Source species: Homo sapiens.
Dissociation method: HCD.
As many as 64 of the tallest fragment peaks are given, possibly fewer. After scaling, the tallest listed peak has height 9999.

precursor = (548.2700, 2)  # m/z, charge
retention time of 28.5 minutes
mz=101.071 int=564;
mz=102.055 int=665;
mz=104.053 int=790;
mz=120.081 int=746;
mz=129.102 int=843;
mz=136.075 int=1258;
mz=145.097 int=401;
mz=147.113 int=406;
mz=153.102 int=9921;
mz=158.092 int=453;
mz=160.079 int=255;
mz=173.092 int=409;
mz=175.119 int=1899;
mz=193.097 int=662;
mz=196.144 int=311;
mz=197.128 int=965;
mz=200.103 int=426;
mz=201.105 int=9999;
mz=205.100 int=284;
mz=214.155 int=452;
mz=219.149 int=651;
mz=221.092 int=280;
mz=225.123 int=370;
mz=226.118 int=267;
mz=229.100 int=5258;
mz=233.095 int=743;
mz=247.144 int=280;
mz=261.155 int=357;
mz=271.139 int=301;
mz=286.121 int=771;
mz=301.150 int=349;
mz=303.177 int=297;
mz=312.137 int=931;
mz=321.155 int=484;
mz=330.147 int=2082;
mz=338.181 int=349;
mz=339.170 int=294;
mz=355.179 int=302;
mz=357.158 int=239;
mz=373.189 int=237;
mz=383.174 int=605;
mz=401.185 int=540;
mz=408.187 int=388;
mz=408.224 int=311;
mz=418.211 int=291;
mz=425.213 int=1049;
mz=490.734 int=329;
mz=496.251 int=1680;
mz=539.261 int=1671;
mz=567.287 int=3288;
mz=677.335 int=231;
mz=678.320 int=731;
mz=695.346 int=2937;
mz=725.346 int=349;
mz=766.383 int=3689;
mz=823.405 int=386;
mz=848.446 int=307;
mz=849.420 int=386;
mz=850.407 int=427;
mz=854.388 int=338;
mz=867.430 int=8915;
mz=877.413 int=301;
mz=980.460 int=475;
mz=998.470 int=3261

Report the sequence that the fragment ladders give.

For the precursor at m/z 548.2700 in charge state 2+, the neutral mass is 1094.525 Da.

y fragments, read from the C-terminus, starting with one water and one proton (19.018):
y1 175.119: +156.101 = R
y2 338.181: +163.062 = Y
y3 425.213: +87.032 = S
y4 496.251: +71.038 = A
y5 567.287: +71.036 = A
y6 695.346: +128.059 = Q
y7 766.383: +71.037 = A
y8 867.430: +101.047 = T
y9 998.470: +131.040 = M
Delta (MH+ - last y): 97.06 = P

b series (read from the N-terminus; start 1.007, a proton):
b2 229.100: +228.093 = a gap that fits D + L/I, or E + V, or M + P, or N + N (order open)
b3 330.147: +101.047 = T
b4 401.185: +71.038 = A

Assigned peptide PMTAQAASYR, theoretical mass 1094.518 Da.

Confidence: high, 90%
Identified fragments: Q immonium = 101.071 | M immonium = 104.053 | Y immonium = 136.075 | int(TA-CO) = 145.097 | y1-NH3 = 158.092 | int(TA) = 173.092 | y1 = 175.119 | int(AQ) = 200.103 | a2 = 201.105 | int(MT-CO) = 205.100 | b2 = 229.100 | int(MT) = 233.095 | int(AQA) = 271.139 | int(TAQ) = 301.150 | b3-H2O = 312.137 | y2-NH3 = 321.155 | b3 = 330.147 | y2 = 338.181 | y6-H2O^2 = 339.170 | a4 = 373.189 | b4-H2O = 383.174 | b4 = 401.185 | y3-NH3 = 408.187 | y3 = 425.213 | y9-H2O^2 = 490.734 | y4 = 496.251 | parent-H2O^2 = 539.261 | y5 = 567.287 | y6-H2O = 677.335 | y6-NH3 = 678.320 | y6 = 695.346 | y7 = 766.383 | y8-H2O = 849.420 | y8-NH3 = 850.407 | y8 = 867.430 | y9-H2O = 980.460 | y9 = 998.470